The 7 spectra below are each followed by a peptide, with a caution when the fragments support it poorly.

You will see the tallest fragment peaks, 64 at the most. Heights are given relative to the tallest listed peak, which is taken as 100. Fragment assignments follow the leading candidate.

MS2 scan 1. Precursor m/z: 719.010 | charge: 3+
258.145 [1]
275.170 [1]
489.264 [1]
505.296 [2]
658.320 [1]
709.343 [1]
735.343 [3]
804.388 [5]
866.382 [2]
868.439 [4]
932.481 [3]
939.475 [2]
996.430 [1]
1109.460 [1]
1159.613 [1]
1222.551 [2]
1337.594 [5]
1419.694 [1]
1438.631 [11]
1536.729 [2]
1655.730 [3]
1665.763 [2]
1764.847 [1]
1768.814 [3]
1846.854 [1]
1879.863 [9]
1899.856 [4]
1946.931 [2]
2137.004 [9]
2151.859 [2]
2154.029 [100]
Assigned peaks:
275.170 → y2
489.264 → y4
804.388 → y6
932.481 → y7
1159.613 → y9
1419.694 → y11
1946.931 → y16
258.145 → y2-17
996.430 → b17-17^2
Candidate: (pyro)-QPVGNQEMENLKWEVDQK
Match probability: 90%

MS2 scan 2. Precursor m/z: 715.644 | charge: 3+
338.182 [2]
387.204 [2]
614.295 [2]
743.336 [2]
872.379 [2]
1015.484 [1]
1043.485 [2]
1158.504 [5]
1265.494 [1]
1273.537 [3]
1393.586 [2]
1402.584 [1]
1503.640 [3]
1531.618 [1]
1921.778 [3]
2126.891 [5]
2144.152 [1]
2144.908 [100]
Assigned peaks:
338.182 → y2
1158.504 → y10
2144.908 → prec
Candidate: MYSGMFRNGLEDGYGEYR
Match probability: 60%

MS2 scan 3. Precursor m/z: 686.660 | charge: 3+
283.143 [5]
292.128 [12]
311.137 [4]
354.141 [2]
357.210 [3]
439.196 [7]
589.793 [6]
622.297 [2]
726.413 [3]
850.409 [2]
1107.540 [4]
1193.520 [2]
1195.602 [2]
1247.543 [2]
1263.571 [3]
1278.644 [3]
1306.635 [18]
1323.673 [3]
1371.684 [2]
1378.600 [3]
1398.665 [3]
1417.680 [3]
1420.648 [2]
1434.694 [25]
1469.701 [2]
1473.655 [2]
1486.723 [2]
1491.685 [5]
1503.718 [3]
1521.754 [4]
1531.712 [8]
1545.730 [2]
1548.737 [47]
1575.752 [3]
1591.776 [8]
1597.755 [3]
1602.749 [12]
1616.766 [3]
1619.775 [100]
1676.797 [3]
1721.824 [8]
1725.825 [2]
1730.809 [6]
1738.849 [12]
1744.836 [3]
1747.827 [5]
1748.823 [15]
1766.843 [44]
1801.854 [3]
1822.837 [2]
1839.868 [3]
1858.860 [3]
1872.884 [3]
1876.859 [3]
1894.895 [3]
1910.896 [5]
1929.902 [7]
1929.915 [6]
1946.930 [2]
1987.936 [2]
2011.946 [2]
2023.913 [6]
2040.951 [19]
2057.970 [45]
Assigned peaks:
1548.737 → y13
1766.843 → y15
1929.915 → y16
292.128 → b3
1371.684 → b12
1531.712 → y13-17
1748.823 → y15-18
2057.970 → prec
439.196 → int. GYAF
Candidate: AGYAFEYLIETLNDSSHK
Match probability: 40%

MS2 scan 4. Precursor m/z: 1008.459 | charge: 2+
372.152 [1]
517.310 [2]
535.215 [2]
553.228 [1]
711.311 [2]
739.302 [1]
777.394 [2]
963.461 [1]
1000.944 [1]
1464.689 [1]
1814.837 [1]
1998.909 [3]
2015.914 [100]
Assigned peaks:
517.310 → y4
777.394 → y6
963.461 → y8
1814.837 → y15
553.228 → b5
739.302 → b6
372.152 → b4-18
535.215 → b5-18
711.311 → a6
2015.914 → prec
Candidate: NSSTYWEGKADMETLQR
Match probability: 90%

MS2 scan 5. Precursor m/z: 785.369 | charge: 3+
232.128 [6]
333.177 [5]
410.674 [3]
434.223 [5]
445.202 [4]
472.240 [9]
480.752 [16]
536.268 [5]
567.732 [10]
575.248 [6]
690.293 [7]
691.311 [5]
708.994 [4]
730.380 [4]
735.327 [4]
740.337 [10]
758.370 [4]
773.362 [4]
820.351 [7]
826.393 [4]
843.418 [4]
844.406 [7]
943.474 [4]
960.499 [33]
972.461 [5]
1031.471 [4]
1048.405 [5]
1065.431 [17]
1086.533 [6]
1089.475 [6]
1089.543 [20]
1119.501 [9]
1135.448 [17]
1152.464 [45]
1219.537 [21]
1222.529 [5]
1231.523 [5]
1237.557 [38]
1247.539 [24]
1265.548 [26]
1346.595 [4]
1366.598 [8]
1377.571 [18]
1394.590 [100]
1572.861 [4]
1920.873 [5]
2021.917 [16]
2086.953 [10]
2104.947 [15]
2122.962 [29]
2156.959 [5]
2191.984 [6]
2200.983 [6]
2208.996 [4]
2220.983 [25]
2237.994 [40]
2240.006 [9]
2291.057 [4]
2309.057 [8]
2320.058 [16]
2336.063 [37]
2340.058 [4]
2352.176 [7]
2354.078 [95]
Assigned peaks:
232.128 → y2
333.177 → y3
434.223 → y4
960.499 → y9
480.752 → y9^2
1089.543 → y10
445.202 → b5
691.311 → b7
820.351 → b8
410.674 → b8^2
1065.431 → b10
1152.464 → b11
1265.548 → b12
1394.590 → b13
1920.873 → b18
2021.917 → b19
2122.962 → b20
943.474 → y9-17
472.240 → y9-17^2
536.268 → y10-18^2
1048.405 → b10-17
1135.448 → b11-17
567.732 → b11-18^2
1247.539 → b12-18
1377.571 → b13-17
2104.947 → b20-18
1237.557 → a12
1366.598 → a13
2354.078 → prec
Candidate: SGKDGVM(ox)EMNSIEPAKETTTNV
Match probability: 90%

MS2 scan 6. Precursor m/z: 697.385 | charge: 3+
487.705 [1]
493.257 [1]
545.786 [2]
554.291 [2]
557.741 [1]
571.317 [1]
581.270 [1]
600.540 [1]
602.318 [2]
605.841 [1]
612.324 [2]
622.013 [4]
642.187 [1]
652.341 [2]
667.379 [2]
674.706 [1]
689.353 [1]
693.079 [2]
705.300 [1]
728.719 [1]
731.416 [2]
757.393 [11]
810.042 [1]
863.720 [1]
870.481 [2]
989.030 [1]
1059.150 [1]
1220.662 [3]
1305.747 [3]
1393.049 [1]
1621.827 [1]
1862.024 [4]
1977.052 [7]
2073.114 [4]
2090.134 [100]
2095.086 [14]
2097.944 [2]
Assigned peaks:
757.393 → y6
870.481 → y7
605.841 → y10^2
1862.024 → y16
1977.052 → y17
989.030 → y17^2
554.291 → b10^2
1220.662 → b11
667.379 → b12^2
545.786 → b10-17^2
602.318 → b11-17^2
2090.134 → prec
Candidate: LDSGKELHINLIPNKQDR
Match probability: 90%

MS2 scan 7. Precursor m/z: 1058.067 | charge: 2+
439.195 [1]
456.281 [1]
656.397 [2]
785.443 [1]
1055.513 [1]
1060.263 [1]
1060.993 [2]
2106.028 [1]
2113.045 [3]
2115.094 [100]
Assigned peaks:
456.281 → b4
656.397 → b6
785.443 → b7
2115.094 → prec
Candidate: KLDVSIEMPEELDISQLR
Match probability: 60%

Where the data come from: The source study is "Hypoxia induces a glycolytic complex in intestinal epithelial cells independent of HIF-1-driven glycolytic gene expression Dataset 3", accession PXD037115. Taxon: Homo sapiens. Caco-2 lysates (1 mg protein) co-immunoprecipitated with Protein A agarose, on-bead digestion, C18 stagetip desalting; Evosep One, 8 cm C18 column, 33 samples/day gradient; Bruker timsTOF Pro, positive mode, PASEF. Proteins were digested with trypsin. Processing: isotope clusters collapsed and converted to charge 1; other peaks left as measured.